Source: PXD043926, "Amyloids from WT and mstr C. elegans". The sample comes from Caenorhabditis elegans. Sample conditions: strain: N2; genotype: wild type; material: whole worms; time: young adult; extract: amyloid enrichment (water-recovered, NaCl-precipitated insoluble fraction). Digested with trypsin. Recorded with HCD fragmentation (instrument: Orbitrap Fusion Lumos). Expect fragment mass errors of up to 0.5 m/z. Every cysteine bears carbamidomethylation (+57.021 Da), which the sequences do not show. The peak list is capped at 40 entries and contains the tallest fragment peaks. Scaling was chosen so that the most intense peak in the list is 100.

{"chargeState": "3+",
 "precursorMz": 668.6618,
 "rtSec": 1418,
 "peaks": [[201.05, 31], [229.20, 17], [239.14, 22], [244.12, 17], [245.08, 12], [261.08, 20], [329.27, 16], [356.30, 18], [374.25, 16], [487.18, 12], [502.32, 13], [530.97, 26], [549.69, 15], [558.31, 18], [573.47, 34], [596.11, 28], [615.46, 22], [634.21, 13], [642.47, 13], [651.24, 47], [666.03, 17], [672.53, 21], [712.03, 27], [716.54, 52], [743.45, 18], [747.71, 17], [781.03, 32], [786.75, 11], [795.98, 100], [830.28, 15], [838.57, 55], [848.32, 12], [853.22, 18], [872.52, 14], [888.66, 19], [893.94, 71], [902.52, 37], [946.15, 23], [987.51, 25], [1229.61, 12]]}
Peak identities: 261.08 y2; 374.25 y3; 502.32 y4; 573.47 y5; 672.53 y6; 743.45 y7; 987.51 y9; 558.31 y10 2+; 1229.61 y11; 615.46 y11 2+; 651.24 y12 2+; 781.03 y14 2+; 838.57 y15 2+; 902.52 y16 2+; 201.05 b2; 329.27 b3; 244.12 y2-NH3; 356.30 y3-H2O; 716.54 y13 2+ or b13 2+; 872.52 y8 or b16 2+
Possible identities: {"SLQDEMANQDEAVAKLNK": "99%"}
Formula: C82H138N24O32S
Calculated monoisotopic mass: 2002.9630 Da
Precursor mass error: +0.3 ppm
Share of listed intensity explained: 51%
Backbone bonds with an ion: 13 of 17
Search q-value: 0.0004
Protein: Myosin-3 (myo-3, P12844)
Organism: Caenorhabditis elegans